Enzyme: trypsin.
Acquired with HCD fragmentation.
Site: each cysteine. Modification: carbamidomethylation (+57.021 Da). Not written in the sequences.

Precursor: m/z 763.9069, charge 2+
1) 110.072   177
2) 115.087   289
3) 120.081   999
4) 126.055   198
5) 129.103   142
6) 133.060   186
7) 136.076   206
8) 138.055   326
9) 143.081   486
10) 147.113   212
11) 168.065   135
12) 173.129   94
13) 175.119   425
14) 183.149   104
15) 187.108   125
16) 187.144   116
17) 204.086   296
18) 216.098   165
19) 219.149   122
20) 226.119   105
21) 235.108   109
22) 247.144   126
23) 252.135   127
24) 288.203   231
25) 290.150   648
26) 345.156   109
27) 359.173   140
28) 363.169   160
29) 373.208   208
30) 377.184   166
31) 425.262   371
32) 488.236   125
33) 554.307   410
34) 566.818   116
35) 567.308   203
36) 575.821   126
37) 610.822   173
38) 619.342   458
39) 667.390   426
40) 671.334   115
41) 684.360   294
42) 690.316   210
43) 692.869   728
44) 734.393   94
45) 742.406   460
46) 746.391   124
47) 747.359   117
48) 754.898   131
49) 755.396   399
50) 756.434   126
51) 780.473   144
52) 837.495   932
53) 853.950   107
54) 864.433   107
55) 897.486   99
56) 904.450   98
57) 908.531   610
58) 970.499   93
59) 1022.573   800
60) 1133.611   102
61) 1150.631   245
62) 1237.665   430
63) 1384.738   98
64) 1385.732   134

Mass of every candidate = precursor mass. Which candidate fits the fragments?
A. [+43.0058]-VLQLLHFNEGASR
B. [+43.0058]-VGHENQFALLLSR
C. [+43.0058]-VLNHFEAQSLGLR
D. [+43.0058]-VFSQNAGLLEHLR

Best fit: D
How many b and y ions match? 4 for A, 4 for B, 5 for C and 19 for D.

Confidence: 0.99
Labelled peaks: y1 at 175.119 | y2 at 288.203 | y3 at 425.262 | y4 at 554.307 | y5 at 667.390 | y6 at 780.473 | y7 at 837.495 | y8 at 908.531 | y9 at 1022.573 | y10 at 1150.631 | y10²⁺ at 575.821 | y11 at 1237.665 | y11²⁺ at 619.342 | y12 at 1384.738 | y12²⁺ at 692.869 | b1 at 143.081 | b2 at 290.150 | b3 at 377.184 | b6 at 690.316 | y10-NH3 at 1133.611 | y10-H2O²⁺ at 566.818 | y10-NH3²⁺ at 567.308 | y11-NH3²⁺ at 610.822 | y12-NH3²⁺ at 684.360 | b3-H2O at 359.173 | a1 at 115.087 | precursor-H2O²⁺ at 754.898 | precursor-NH3²⁺ at 755.396 | internal SQ at 216.098 | internal FS at 235.108 | internal FSQ-H2O at 345.156 | internal FSQ at 363.169 | Imm-H at 110.072 | Imm-F at 120.081 | y12 M+1 at 1385.732